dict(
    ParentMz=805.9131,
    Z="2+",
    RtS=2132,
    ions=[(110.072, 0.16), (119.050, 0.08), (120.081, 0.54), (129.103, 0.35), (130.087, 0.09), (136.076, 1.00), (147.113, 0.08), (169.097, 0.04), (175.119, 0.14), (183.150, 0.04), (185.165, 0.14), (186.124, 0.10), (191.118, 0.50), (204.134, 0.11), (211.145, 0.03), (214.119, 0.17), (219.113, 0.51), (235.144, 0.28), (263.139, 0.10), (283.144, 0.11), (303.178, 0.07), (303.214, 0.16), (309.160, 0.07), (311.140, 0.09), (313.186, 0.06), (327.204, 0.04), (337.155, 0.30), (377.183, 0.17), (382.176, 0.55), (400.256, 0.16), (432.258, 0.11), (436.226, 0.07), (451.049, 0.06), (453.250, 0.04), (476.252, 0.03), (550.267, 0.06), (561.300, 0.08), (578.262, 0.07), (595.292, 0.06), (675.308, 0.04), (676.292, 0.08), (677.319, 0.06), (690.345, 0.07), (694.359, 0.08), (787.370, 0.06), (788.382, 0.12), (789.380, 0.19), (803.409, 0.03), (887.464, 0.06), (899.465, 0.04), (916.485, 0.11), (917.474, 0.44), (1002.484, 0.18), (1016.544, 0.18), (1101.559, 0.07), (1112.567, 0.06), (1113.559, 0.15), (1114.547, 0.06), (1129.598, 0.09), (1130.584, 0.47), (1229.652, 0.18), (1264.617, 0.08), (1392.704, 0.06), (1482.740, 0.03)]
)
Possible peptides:
- AFYVNVLNEEQ[Deamidated]RK, probability 99%
Formula: C72H111N19O23
Precursor mass error: +1.0 ppm
Cleavages seen: 10 of 12
From protein: Catalase (CAT, P04040)
Location: 445-457
Taxon: Homo sapiens
Measured neutral mass: 1609.812 Da
Order not fixed by the main ion series: A1-F2, L7-N8
Labelled peaks:
imm. Y: 136.076
b3: 382.176
imm. F: 120.081
b2: 219.113
a2: 191.118
y9: 1130.584
y7: 917.474
y1-H2O: 129.103
internal YV-CO: 235.144
y10: 1229.652
y8: 1016.544
internal VN: 214.119
internal YVN: 377.183
y2: 303.214
y9-NH3: 1113.559
internal FY-CO: 283.144
y3: 432.258
internal VN-CO: 186.124
internal YV: 263.139
y1-NH3: 130.087
internal FY: 311.140
y1: 147.113
y4: 561.300
b6: 694.359
b5-NH3: 578.262
y5: 690.345
b5: 595.292
y9-H2O: 1112.567
y11: 1392.704
y6-NH3: 787.370
internal VNV: 313.186
internal NVL: 327.204
y7-H2O: 899.465
internal YVNV: 476.252

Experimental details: The sample analysed here came from Homo sapiens. Protease: trypsin. How were the ions fragmented? By HCD.